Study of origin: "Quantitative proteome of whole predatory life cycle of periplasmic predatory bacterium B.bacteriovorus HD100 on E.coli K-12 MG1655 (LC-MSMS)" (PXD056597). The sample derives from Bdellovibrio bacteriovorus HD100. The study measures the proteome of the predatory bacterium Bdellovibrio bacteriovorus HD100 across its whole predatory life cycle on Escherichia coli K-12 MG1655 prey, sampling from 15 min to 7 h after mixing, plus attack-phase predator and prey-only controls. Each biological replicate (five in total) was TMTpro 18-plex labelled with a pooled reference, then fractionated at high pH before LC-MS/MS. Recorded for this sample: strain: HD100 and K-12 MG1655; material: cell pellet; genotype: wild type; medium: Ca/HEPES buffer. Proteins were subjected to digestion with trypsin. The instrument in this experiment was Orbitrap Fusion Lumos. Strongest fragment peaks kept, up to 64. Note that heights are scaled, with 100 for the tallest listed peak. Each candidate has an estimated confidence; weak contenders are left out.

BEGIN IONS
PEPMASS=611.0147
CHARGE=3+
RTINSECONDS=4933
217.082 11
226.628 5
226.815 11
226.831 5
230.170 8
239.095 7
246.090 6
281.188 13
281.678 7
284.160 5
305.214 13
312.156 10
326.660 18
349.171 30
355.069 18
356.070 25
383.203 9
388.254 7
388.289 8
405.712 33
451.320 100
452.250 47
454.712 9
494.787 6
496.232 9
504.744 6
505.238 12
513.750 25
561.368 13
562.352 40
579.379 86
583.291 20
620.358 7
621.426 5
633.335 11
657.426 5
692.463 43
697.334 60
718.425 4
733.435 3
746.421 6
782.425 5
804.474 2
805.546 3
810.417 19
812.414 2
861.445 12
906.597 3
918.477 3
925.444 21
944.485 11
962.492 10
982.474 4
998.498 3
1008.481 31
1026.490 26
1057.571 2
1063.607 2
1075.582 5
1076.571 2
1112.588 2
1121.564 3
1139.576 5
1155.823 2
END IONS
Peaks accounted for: 451.320 is y1+, 579.379 is y2+, 692.463 is y3+, 805.546 is y4+, 906.597 is y5+, 452.250 is b1+, 583.291 is b2+, 697.334 is b3+, 810.417 is b4+, 925.444 is b5+, 1026.490 is b6+, 1139.576 is b7+, 561.368 is y2-H2O+, 562.352 is y2-NH3+, 281.678 is y2-NH3++, 633.335 is b3-CH4SO+, 746.421 is b4-CH4SO+, 861.445 is b5-CH4SO+, 962.492 is b6-CH4SO+, 1008.481 is b6-H2O+, 1075.582 is b7-CH4SO+, 1121.564 is b7-H2O+, 782.425 is a4+, 998.498 is a6+, 217.082 is int. DT, 246.090 is int. MN, 305.214 is cleaved tag
Hits:
#1 [+304.2071]-M[+15.9949]MNLDTLLQK[+304.2071]	confident, 98%
Modified residues: a TMTpro tag on the N-terminus, oxidation on M1 and a TMTpro tag on K10 | Error: -1.0 ppm | Share of listed intensity explained: 65% | Species: Bdellovibrio bacteriovorus | Order not shown by the fragments: none